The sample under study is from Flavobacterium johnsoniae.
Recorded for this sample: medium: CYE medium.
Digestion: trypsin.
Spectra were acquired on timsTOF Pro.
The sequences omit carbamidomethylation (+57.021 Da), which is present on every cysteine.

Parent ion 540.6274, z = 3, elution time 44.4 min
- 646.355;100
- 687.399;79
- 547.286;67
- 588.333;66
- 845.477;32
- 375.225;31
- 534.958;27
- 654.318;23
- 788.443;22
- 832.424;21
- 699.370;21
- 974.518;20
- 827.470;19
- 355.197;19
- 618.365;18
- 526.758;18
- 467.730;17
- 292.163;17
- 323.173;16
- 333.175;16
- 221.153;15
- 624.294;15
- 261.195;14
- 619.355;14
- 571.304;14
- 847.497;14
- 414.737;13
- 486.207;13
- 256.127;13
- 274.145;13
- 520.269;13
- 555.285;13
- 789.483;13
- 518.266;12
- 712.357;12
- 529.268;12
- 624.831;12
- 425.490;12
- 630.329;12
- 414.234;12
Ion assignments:
- 375.225: y3 +DIK
- 588.333: y5 +NV
- 687.399: y6 +V
- 788.443: y7 +T
- 845.477: y8 +G
- 974.518: y9 +E
- 292.163: b2 +KY
- 547.286: b5 +PGT
- 274.145: b5²⁺
- 646.355: b6 +V
- 832.424: b8 +EG
- 571.304: y5-NH3
- 827.470: y8-H2O
- 414.234: y8-H2O²⁺
- 529.268: b5-H2O
- 534.958: precursor-NH3³⁺
- 256.127: int PGT
- 355.197: int PGTV
Match: KYPGTVEGTVNVDIK (confidence 99%)
Theoretical neutral mass: 1618.8566 Da | Precursor mass error: +2.3 ppm | Intensity explained: 64% | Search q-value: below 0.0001